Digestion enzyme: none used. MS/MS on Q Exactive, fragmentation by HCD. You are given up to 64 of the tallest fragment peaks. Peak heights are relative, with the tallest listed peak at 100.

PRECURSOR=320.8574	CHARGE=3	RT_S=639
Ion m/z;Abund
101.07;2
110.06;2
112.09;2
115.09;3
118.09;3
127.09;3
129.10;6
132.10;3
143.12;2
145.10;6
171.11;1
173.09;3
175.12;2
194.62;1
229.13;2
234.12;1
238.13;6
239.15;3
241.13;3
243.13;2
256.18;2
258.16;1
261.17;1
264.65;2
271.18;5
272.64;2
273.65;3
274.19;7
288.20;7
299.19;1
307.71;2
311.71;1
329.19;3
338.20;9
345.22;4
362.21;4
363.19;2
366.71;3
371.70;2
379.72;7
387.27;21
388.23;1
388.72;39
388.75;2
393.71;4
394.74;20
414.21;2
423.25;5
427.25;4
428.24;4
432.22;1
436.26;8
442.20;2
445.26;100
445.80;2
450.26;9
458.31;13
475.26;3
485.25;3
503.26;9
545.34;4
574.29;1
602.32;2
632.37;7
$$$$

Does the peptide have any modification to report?
No, there is none to report.

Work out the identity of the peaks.
- y1, 132.10
- y2, 288.20
- y3, 387.27
- y4, 458.31
- y5, 545.34
- y6, 632.37
- y7++, 394.74
- y8++, 445.26
- b2, 173.09
- b3, 329.19
- b5, 503.26
- b6, 574.29
- y2-NH3, 271.18
- y8-H2O++, 436.26
- b5-H2O, 485.25
- b5-H2O++, 243.13
- a2, 145.10
- a5, 475.26
- int. AV-CO, 143.12
- int. AV, 171.11
- int. VR, 256.18
- int. TR, 258.16
- int. TRSS, 432.22
- immonium R-NH3, 112.09

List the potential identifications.
1. ATRSSAVRL: 0.99

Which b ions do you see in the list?
b2, b3, b5 and b6.

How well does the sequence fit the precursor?
m/z (calc) = 320.8577; error = -0.9 ppm.

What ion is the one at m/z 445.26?
The peak at m/z 445.26 is the ion y8++, which here means the last 8 residues (TRSSAVRL), charge 2+.